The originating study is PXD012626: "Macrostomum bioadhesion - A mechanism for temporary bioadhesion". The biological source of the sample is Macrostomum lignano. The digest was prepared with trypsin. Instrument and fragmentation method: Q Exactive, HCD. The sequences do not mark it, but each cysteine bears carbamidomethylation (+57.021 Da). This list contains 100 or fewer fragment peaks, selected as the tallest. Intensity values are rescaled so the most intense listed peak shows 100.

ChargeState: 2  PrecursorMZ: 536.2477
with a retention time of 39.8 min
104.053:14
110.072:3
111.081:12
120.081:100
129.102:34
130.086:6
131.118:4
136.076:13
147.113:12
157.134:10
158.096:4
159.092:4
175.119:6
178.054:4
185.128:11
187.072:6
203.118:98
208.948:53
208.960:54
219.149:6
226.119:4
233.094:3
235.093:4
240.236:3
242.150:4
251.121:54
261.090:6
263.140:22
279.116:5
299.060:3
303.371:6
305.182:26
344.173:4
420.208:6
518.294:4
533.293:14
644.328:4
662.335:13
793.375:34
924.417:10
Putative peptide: FMMELDGTK
ID confidence: 0.99
Calculated mass: 1070.4777 Da; Cleavages seen: 7 of 8; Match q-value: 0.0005; Order taken from the database: G7-T8
Fragment ions: M immonium at 104.053 | F immonium at 120.081 | y1-H2O at 129.102 | y1-NH3 at 130.086 | y1 at 147.113 | internal ME-CO at 233.094 | a2 at 251.121 | internal ME at 261.090 | b2 at 279.116 | y3 at 305.182 | y4 at 420.208 | y5 at 533.293 | y6-H2O at 644.328 | y6 at 662.335 | y7 at 793.375 | y8 at 924.417